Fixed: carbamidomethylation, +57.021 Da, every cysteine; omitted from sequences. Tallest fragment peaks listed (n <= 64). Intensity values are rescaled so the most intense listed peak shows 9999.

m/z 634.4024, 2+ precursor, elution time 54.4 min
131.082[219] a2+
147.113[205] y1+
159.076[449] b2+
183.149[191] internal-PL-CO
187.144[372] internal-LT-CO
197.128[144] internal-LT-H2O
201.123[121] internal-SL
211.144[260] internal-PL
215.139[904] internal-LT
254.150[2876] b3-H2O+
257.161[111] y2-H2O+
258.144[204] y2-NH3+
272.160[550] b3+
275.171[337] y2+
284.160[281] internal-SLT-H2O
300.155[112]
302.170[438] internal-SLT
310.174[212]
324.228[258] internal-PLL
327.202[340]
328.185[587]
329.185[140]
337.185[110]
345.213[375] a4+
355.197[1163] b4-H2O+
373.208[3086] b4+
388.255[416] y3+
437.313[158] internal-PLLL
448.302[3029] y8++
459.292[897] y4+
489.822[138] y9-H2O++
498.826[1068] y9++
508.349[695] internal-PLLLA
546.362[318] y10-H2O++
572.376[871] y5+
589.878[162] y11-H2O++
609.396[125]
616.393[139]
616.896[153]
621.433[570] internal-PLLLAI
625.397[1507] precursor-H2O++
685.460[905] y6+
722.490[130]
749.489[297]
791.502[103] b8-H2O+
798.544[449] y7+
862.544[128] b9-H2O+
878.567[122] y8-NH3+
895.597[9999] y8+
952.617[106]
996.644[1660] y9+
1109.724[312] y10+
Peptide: ASLTPLLLAIQK - confident, 99%
Chemical formula: C59H106N14O16
Error: -0.7 ppm
Matched intensity: 94%
Order not fixed by the main ion series: A1-S2

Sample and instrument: Conditions of this sample: run type: standard. Peptide fragmentation: HCD. Origin: chemical peptide synthesis.